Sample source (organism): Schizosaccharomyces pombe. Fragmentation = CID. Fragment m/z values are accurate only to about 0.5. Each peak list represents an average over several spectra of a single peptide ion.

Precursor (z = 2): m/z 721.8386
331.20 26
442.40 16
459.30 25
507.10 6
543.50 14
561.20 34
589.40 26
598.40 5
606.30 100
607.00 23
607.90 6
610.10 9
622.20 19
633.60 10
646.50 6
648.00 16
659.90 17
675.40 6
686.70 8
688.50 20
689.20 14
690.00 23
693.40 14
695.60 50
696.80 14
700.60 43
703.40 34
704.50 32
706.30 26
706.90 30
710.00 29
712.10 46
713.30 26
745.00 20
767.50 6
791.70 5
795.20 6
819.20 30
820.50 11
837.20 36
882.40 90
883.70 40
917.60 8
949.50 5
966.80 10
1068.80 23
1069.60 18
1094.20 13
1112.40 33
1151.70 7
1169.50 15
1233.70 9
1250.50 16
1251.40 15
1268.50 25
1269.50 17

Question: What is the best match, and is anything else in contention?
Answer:
- DDGSWYIFQGVR [near certain]

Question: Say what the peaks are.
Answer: 331.20 (y3) | 459.30 (y4) | 606.30 (y5) | 882.40 (y7) | 607.00 (y10(2+)) | 561.20 (b5) | 837.20 (b7) | 1112.40 (b9) | 1169.50 (b10) | 1268.50 (b11) | 706.30 (b6-H2O) | 819.20 (b7-H2O) | 1250.50 (b11-H2O) | 1251.40 (b11-H2O isotope) | 1269.50 (b11 isotope)

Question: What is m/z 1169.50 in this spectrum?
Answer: The peak at m/z 1169.50 comes from b10, that is, the first 10 residues (DDGSWYIFQG), charge 1+.